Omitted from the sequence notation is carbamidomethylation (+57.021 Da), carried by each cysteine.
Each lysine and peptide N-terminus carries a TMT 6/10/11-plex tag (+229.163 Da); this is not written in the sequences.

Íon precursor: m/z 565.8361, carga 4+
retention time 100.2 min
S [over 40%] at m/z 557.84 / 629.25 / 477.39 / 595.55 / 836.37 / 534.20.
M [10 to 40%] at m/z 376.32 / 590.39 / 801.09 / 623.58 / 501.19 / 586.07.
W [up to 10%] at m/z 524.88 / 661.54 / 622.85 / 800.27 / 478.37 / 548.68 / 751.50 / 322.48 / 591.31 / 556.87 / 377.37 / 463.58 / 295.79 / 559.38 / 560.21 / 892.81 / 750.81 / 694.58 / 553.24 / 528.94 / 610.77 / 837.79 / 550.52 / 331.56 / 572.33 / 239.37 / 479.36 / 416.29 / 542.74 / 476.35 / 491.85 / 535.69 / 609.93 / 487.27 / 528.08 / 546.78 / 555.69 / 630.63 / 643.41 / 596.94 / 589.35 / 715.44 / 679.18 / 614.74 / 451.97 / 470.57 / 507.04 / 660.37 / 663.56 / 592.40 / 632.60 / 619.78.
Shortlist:
- VSPFVDAHHPALVAITK (0.99)
Modified residues: only the fixed ones
Calculated monoisotopic mass: 2259.3145 Da
Matched intensity: 72%
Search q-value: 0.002
Protein's organism: Paratrimastix pyriformis
Measured neutral mass: 2259.315 Da
Stretches of unproven order: V1-L12
Matched peaks:
* 295.79 = y3++
* 376.32 = y1
* 377.37 = y1 iso1
* 477.39 = y2
* 478.37 = y2 iso1
* 501.19 = b12+++
* 534.20 = b13+++
* 557.84 = b14+++
* 590.39 = y3
* 591.31 = y3 iso1
* 595.55 = b15+++
* 629.25 = b16+++
* 661.54 = y4
* 836.37 = b14++
* 892.81 = b15++

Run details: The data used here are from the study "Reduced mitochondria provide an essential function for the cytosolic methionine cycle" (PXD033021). The sample was prepared from Paratrimastix pyriformis. Experimental condition: material: cells; tmt channels: differential centrifugation subcellular fractions (LOPIT). Enzymatic digestion was performed using trypsin. The fragmentation method was CID, and the measurements were made on Orbitrap Fusion. Expect fragment mass errors of up to 0.5 m/z.